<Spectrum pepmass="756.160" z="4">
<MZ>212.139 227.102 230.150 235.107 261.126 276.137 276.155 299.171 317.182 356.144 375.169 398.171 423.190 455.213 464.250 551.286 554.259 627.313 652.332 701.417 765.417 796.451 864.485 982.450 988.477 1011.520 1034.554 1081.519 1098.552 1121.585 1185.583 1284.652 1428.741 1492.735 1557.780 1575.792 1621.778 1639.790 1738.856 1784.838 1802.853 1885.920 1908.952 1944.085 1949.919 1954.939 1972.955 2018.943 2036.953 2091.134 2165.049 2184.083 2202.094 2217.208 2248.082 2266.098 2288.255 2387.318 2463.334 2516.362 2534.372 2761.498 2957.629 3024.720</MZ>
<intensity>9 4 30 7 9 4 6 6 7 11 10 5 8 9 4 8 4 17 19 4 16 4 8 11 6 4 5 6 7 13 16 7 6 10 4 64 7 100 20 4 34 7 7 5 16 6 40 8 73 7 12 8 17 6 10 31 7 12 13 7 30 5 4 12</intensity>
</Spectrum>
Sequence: LM(+15.99)NIAGTTLSSKLLTHHKDHFTKLAVE
Match confidence: 60%
Interpreted peaks: b2+ 261.126 | b3+ 375.169 | y8-NH3++ 464.250 | y18+ 2091.134 | y20-NH3+ 2288.255 | y22+ 2463.334 | y23-H2O+ 2516.362 | y23+ 2534.372 | y25+ 2761.498

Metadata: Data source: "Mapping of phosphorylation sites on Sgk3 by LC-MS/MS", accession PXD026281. Derived from Homo sapiens. For digestion, Glu-C was used. Spectra from Q Exactive. Multiply charged fragments may be listed at their singly charged m/z, since the data were charge-deconvoluted.